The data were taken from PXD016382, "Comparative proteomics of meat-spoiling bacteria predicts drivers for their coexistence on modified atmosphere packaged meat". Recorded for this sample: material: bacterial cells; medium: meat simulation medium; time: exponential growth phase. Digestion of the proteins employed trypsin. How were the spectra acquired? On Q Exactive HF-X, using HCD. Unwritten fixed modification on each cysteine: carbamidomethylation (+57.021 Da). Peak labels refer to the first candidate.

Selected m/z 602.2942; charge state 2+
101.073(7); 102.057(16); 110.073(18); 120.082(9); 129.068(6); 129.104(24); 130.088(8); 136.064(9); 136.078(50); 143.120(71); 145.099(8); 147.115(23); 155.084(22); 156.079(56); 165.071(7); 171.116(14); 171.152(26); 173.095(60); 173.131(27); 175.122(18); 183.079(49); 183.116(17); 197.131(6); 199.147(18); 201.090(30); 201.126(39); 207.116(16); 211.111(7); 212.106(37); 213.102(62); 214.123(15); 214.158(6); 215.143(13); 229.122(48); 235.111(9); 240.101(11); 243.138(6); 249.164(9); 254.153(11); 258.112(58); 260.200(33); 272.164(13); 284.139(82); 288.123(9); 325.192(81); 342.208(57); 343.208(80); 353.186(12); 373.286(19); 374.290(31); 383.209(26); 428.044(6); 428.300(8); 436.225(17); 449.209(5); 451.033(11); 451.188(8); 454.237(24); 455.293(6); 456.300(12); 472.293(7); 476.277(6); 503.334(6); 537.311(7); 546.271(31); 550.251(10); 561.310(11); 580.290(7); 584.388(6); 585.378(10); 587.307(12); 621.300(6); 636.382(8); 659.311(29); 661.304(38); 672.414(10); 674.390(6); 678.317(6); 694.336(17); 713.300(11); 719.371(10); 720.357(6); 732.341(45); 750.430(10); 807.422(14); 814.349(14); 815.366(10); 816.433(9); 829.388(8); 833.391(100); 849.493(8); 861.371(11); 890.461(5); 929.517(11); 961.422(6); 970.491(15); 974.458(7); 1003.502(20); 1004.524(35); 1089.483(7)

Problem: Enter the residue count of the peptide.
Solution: 12 residues long.

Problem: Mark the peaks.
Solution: 156.079: y1 +H; 213.102: y2 +G; 284.139: y3 +A; 383.209: y4 +V; 546.271: y5 +Y; 661.304: y6 +D; 732.341: y7 +A; 833.391: y8 +T; 1003.502: y10 +GI; 201.090: b2 +EA; 258.112: b3 +G; 183.079: b2-H2O; 240.101: b3-H2O; 353.186: b4-H2O; 454.237: b5-H2O; 102.057: a1; 173.095: a2; 254.153: GIT-H2O internal; 272.164: GIT internal; 288.123: TAD internal; 449.209: ADYV internal; 451.188: TADY internal; 110.073: imm H; 136.078: imm Y

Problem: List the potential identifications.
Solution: {"EAGITADYVAGH": "99%"}